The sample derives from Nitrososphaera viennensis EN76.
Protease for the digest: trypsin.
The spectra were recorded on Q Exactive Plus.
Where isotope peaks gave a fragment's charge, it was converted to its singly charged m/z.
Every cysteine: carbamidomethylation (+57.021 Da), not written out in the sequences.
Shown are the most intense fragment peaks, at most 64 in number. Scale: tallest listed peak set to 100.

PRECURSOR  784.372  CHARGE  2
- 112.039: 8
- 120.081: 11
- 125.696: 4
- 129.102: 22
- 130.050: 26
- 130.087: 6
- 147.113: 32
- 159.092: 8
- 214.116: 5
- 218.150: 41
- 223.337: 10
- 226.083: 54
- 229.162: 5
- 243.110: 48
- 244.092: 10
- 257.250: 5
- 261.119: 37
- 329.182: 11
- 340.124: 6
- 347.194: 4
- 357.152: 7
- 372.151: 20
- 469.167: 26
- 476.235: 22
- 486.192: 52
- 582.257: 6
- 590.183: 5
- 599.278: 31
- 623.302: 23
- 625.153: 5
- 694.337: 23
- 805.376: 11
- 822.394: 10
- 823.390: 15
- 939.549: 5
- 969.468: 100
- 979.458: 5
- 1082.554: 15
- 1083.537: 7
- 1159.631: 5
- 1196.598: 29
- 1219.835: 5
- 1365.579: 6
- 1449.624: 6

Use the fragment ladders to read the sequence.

For the precursor at m/z 784.372 in charge state 2+, the neutral mass is 1566.729 Da.

y ions read from the C-terminal end; the starting point is water plus a proton (19.018):
y1 147.113: +128.095 = K
y2 218.150: +71.037 = A
y3 347.194: +129.044 = E
y4 476.235: +129.041 = E
y5 623.302: +147.067 = F
y6 694.337: +71.035 = A
y7 822.394: +128.057 = Q
y8 969.468: +147.074 = F
y9 1082.554: +113.086 = L/I
y10 1196.598: +114.044 = N
Remainder from the last y ion to MH+: 371.14 = residues not identified by this step

b series from the N-terminal end, starting value H+ (1.007):
b1 130.050: +129.043 = tentatively E
b2 244.092: +114.042 = N
b3 372.151: +128.059 = Q
b4 486.192: +114.041 = N
b5 599.278: +113.086 = L/I

These steps get as far as <129.043>NQNLFQAFEEAK, leaving the gaps open. Each L may be isoleucine.

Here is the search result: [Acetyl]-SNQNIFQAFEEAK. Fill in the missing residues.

129.043 Da is [Acetyl]-S, whose residues add up to 129.043.
Its calculated mass is 1566.731 Da, and the precursor gives 1566.729.

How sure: high
Ion assignments: F immonium 120.08, y1-18 129.10, b1 130.05, y1-17 130.09, y1 147.11, y2 218.15, b2-18 226.08, internal NQ 243.11, b2 244.09, y3-18 329.18, y3 347.19, internal NQN 357.15, b3 372.15, b4-17 469.17, y4 476.24, b4 486.19, b5-17 582.26, b5 599.28, y5 623.30, y6 694.34, y7-17 805.38, y7 822.39, y8 969.47, y9 1082.55, y10 1196.60